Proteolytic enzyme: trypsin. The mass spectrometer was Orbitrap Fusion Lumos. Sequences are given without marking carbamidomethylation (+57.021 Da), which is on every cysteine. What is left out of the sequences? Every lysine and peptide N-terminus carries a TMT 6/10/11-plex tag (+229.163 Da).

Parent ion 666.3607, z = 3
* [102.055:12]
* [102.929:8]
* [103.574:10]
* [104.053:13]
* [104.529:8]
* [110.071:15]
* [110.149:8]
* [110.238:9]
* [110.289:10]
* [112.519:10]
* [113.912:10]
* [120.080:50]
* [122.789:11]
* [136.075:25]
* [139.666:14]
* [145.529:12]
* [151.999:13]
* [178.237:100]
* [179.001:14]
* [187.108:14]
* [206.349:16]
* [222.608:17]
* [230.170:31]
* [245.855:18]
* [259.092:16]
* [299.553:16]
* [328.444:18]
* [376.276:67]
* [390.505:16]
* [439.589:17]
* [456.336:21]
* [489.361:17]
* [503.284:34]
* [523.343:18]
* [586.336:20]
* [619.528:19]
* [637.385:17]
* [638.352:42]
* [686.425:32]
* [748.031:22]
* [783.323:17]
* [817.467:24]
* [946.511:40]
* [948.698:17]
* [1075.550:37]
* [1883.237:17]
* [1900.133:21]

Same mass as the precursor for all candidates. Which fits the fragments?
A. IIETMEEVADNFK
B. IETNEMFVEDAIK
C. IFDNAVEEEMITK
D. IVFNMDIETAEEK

A
Count the b and y ions that match: 8 for A, 2 for B, 1 for C and 1 for D.

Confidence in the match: high, 99%
Assignments: 102.055: imm(E); 104.053: imm(M); 120.080: imm(F); 230.170: whole tag; 376.276: y(1); 456.336: b(2); 523.343: y(2); 637.385: y(3); 686.425: b(4); 817.467: b(5); 946.511: b(6); 1075.550: b(7)